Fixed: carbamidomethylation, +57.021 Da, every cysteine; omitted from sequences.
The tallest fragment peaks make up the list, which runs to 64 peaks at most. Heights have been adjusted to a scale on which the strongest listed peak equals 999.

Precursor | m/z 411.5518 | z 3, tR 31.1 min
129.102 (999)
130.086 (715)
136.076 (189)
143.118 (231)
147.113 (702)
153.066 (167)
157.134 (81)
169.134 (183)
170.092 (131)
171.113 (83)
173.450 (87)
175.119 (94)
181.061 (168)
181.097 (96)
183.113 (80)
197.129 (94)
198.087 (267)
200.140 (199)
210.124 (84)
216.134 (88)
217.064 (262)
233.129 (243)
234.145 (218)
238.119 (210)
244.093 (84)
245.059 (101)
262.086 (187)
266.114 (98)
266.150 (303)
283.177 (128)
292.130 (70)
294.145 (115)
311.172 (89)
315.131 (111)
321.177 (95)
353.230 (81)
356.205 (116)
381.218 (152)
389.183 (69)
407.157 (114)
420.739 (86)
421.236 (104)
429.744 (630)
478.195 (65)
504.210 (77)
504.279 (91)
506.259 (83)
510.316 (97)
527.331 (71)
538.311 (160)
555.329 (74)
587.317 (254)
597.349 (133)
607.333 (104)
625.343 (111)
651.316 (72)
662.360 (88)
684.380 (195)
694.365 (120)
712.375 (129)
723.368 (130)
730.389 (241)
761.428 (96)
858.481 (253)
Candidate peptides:
* M[Oxidation]NLPVRGQSSK: 0.99
Mods: oxidation on M1
Precursor error: -0.6 ppm
Intensity explained: 47%
Bonds covered: 8 of 10
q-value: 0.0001
Species: Fusobacterium nucleatum
Measured neutral mass: 1231.634 Da
Residues whose order the peaks leave open: M1-N2, G7-Q8
Fragment ions: 147.113 is y1; 234.145 is y2; 321.177 is y3; 506.259 is y5; 662.360 is y6; 761.428 is y7; 381.218 is y7++; 858.481 is y8; 429.744 is y8++; 262.086 is b2; 129.102 is y1-H2O; 130.086 is y1-NH3; 216.134 is y2-H2O; 420.739 is y8-H2O++; 198.087 is b2-CH4SO; 245.059 is b2-NH3; 311.172 is b3-CH4SO; 353.230 is PVR internal; 538.311 is PVRGQ internal; 625.343 is PVRGQS internal

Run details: Taxon: Fusobacterium nucleatum subsp. nucleatum ATCC 23726. Conditions of this sample: strain: ATCC 23726; material: cells; genome: NZ_CP028109.1. Proteins were digested with trypsin. Instrument = Orbitrap Fusion; fragmentation = HCD.